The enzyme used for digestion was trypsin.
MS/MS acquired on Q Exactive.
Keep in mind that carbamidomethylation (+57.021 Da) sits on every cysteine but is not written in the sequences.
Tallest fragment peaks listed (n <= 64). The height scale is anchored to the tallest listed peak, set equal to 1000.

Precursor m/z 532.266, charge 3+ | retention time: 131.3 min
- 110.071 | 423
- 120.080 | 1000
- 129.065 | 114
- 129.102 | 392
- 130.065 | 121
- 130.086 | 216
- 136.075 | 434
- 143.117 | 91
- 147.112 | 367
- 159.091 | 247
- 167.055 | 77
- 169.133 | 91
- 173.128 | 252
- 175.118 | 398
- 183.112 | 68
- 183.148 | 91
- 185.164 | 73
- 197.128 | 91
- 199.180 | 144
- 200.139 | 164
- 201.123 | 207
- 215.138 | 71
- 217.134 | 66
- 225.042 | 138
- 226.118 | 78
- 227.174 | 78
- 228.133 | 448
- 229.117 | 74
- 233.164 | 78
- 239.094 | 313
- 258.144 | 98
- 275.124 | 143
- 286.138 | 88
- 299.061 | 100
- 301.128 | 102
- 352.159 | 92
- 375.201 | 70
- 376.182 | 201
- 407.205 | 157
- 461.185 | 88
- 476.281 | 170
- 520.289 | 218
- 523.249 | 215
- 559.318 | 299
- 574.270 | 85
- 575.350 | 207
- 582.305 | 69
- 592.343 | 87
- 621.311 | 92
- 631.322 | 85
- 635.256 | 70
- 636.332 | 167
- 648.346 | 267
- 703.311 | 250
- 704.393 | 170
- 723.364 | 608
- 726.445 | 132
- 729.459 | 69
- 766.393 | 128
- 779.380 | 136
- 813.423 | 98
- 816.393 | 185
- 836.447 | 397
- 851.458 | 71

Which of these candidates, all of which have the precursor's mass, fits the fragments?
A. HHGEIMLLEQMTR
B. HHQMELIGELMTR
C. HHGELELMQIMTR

C, that is, HHGELELMQIMTR. Series b and y, matched ions: 5 for A, 4 for B and 11 for C.

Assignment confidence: 99%
Explained peaks: 175.118 is y1; 407.205 is y3; 520.289 is y4; 648.346 is y5; 779.380 is y6; 275.124 is b2; 461.185 is b4; 574.270 is b5; 703.311 is b6; 352.159 is b6 2+; 816.393 is b7; 631.322 is y5-NH3; 110.071 is immonium H